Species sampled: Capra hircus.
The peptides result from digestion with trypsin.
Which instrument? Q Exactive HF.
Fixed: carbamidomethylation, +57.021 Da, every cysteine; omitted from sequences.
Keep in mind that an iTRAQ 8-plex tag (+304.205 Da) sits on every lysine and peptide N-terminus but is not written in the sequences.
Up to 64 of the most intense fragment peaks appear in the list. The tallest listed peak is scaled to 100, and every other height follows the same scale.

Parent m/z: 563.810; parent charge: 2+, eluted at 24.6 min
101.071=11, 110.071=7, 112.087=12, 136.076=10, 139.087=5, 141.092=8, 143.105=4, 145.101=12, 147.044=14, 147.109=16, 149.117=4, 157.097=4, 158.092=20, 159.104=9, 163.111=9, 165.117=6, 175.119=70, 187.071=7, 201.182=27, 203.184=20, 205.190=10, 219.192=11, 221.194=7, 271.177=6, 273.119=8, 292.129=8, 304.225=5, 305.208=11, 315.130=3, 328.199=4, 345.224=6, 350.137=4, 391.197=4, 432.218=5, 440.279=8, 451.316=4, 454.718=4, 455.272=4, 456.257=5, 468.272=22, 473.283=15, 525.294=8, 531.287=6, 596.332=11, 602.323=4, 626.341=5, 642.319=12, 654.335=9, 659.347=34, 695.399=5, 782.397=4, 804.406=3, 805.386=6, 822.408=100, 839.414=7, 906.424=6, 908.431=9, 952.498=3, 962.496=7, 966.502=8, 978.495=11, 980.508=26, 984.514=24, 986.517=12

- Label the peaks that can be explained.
  175.119 [y1]; 345.224 [y3]; 473.283 [y4]; 602.323 [y5]; 659.347 [y6]; 468.272 [b1]; 525.294 [b2]; 654.335 [b3]; 782.397 [b4]; 839.414 [b5]; 952.498 [b6]; 158.092 [y1-NH3]; 271.177 [y2-NH3]; 328.199 [y3-NH3]; 455.272 [y4-H2O]; 456.257 [y4-NH3]; 642.319 [y6-NH3]; 440.279 [a1]; 626.341 [a3]; 187.071 [int. GE]; 315.130 [int. GEQ]; 101.071 [imm Q]; 112.087 [imm R-NH3]; 136.076 [imm Y]; 305.208 [cleaved tag]

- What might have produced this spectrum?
  YGEQGLR
Certainty: 98%

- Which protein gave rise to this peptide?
  DnaJ heat shock protein family (Hsp40) member A2 (A0A8C2S8D4), residues 77 to 83 (other genes whose proteins hold it: 4).